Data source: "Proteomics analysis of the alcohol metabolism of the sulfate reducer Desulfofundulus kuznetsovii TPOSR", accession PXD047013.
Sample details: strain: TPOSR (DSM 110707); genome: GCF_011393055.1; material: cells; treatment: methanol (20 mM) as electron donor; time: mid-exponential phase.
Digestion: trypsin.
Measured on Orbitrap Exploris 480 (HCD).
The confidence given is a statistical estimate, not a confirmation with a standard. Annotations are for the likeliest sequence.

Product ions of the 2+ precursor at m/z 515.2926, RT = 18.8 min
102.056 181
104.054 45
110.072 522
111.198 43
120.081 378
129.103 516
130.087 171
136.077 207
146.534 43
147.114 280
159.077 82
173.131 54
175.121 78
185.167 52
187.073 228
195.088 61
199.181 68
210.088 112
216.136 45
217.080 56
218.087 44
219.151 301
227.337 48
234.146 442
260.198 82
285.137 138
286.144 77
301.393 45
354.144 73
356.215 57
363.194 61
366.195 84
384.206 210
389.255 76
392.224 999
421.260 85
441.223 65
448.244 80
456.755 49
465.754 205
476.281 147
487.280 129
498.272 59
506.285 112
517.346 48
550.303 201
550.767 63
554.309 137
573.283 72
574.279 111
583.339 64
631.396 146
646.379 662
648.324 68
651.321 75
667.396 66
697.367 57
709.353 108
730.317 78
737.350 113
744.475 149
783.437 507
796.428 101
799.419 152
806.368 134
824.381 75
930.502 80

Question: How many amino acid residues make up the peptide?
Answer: Residue count: 9.

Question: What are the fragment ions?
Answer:
392.224 → y7++
646.379 → y6
110.072 → imm H
129.103 → y1-H2O
783.437 → y7
234.146 → y2
120.081 → imm F
219.151 → a2
147.114 → y1
384.206 → b3
465.754 → y8++
102.056 → imm E
130.087 → y1-NH3
285.137 → internal FH
554.309 → b5
506.285 → precursor-H2O++
796.428 → b7
421.260 → internal HGLL
366.195 → b3-H2O
930.502 → y8
667.396 → b6
441.223 → b4
195.088 → internal HG
363.194 → y3
356.215 → a3
456.755 → y8-H2O++
216.136 → y2-H2O

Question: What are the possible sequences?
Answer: VFHGLLESK
Confidence: very strong, 99%

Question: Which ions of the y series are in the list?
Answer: y1, y2, y3, y6, y7 and y8.

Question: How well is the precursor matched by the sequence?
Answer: Error in ppm: +5.0 (calculated m/z 515.2900).

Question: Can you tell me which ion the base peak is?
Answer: mz=392.224; ion=y7++; description=the last 7 residues (HGLLESK), charge 2+